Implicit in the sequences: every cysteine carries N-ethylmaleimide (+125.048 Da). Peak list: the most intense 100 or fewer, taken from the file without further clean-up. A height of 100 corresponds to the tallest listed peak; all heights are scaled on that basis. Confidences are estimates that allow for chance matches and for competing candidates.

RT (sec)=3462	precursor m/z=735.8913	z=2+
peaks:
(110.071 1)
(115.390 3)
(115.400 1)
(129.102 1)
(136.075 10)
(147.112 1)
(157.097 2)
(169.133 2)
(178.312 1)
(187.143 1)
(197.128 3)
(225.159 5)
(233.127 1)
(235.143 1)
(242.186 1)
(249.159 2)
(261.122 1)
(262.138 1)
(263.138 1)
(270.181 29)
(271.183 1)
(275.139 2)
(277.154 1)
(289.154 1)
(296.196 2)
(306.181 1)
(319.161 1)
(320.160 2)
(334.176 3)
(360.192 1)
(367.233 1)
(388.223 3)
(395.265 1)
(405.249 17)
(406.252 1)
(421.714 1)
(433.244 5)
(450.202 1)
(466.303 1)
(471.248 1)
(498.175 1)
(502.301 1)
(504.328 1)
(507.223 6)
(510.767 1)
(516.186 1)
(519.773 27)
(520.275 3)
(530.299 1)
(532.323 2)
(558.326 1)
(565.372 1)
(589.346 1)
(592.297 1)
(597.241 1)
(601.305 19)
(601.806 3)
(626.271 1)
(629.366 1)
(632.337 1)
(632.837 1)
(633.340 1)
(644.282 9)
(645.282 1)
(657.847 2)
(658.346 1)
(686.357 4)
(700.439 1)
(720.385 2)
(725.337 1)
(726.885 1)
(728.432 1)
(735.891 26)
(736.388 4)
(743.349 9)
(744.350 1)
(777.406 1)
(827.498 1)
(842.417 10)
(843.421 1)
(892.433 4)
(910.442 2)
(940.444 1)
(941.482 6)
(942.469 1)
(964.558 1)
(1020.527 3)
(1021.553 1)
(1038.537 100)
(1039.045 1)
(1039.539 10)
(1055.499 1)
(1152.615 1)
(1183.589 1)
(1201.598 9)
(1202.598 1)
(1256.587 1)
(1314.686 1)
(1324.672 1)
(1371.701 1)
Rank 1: VGLYPVVVHGMGDK [firm]
Theoretical neutral mass: 1469.7701 Da
Error: -1.4 ppm
Explained intensity: 91%
Bonds covered: 13 of 13
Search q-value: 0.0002
Measured neutral mass: 1469.768 Da
Residues whose order the peaks leave open: none
What each peak is: 110.071 H immonium, 129.102 a2, 136.075 Y immonium, 147.112 y1, 157.097 b2, 169.133 int. PV-CO, 197.128 int. PV, 233.127 int. YP-CO, 242.186 a3, 249.159 int. LY-CO, 261.122 int. YP, 262.138 y2, 270.181 b3, 271.183 b3 isotope, 277.154 int. LY, 296.196 int. PVV, 319.161 y3, 334.176 int. GLY, 360.192 int. YPV, 395.265 int. PVVV, 405.249 a4, 406.252 a4 isotope, 421.714 y8^2, 433.244 b4, 450.202 y4, 471.248 y9^2, 502.301 a5, 507.223 y5, 510.767 y10-H2O^2, 519.773 y10^2, 520.275 y10^2 isotope, 530.299 b5, 532.323 int. PVVVH, 589.346 int. PVVVHG, 592.297 y11-H2O^2, 601.305 y11^2, 601.806 y11^2 isotope, 626.271 y6-H2O, 629.366 b6, 644.282 y6, 645.282 y6 isotope, 657.847 y12^2, 658.346 y12^2 isotope, 686.357 y13^2, 700.439 a7, 725.337 y7-H2O, 726.885 precursor-H2O^2, 728.432 b7, 735.891 precursor^2, 736.388 precursor^2 isotope, 743.349 y7, 744.350 y7 isotope, 827.498 b8, 842.417 y8, 843.421 y8 isotope, 941.482 y9, 964.558 b9, 1020.527 y10-H2O, 1038.537 y10, 1039.539 y10 isotope, 1152.615 b11, 1183.589 y11-H2O, 1201.598 y11, 1202.598 y11 isotope, 1314.686 y12, 1324.672 b13, 1371.701 y13

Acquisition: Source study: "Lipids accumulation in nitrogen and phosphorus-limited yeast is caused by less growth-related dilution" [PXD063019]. The study covers Yarrowia lipolytica and Rhodotorula toruloides. Sample details: strain: IFO0880; material: cells; method: label-free data-dependent acquisition, Orbitrap Fusion Lumos. The protease here was trypsin. The spectra were recorded with HCD fragmentation.